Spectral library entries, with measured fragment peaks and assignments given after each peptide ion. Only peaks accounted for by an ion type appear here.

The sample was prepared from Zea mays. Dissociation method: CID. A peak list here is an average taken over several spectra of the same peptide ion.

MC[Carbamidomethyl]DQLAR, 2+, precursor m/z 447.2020
244.089(1.33) int. DQ,246.151(3.76) y2,276.058(2.44) int. C[Carbamidomethyl]D,292.073(1.99) b2,313.178(1.15) int. QLA
342.210(1.84) y3-NH3,357.169(1.93) int. DQL,359.233(10.39) y3,381.674(2.61) y6²⁺,404.118(5.70) int. C[Carbamidomethyl]DQ
407.095(4.00) b3,470.266(12.29) y4-NH3,487.292(31.25) y4,535.155(1.45) b4,585.292(7.56) y5-NH3
602.317(84.42) y5,744.330(1.61) y6-H2O,745.320(9.02) y6-NH3,762.346(100.00) y6
Reliability: 99%